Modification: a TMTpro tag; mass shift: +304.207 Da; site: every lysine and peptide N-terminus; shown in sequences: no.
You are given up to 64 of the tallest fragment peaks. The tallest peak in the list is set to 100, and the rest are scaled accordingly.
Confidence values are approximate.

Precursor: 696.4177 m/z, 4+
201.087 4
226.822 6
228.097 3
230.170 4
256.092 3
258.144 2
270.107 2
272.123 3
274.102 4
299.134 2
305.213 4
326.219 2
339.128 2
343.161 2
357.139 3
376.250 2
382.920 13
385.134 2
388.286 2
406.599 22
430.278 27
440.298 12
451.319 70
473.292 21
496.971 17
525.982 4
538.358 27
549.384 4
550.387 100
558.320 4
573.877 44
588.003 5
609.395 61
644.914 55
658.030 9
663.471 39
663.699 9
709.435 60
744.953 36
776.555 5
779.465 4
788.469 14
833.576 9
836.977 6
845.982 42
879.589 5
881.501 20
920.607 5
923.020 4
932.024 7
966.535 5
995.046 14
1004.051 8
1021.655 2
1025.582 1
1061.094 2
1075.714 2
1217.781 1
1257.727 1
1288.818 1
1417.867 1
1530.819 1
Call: AKAPVAAAEASDATSGLIVK (99%)
Formula: C105[13C]21H215N25[15N]6O37 | Intensity explained: 80% | Bond coverage: 17 of 19 | From protein: Outer membrane protein assembly factor BamA (Bd1493, Q6MMX9) | Location: 32-51 | Taxon: Bdellovibrio bacteriovorus | Order taken from the database: K2-A3, P4-V5
Fragment ions:
mz,ion
550.39,y2
451.32,y1
609.40,b7 2+
709.44,b9 2+
644.91,b8 2+
573.88,b6 2+
845.98,b12 2+
663.47,y3
744.95,b10 2+
538.36,b5 2+
881.50,b13 2+
788.47,b11 2+
995.05,b16-H2O 2+
440.30,b3 2+
833.58,y5
1004.05,b16 2+
932.02,b14 2+
836.98,b12-H2O 2+
776.56,y4
920.61,y6
966.54,b15-H2O 2+
879.59,b3
779.47,b11-H2O 2+
923.02,b14-H2O 2+
274.10,internal ASD
305.21,tag ion
201.09,internal AE
272.12,internal AAE
256.09,internal ASD-H2O
376.25,b1
258.14,internal SGL
1075.71,b5
343.16,internal AAAE
1021.66,y7
1288.82,b8
1217.78,b7
1417.87,b9

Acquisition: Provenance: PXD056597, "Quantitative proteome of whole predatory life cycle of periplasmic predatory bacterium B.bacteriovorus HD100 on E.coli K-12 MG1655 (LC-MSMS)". The sample was obtained from Bdellovibrio bacteriovorus HD100. Conditions of this sample: strain: HD100 and K-12 MG1655; material: cell pellet; genotype: wild type; medium: Ca/HEPES buffer. Protein cleavage by trypsin. Instrument used: Orbitrap Fusion Lumos.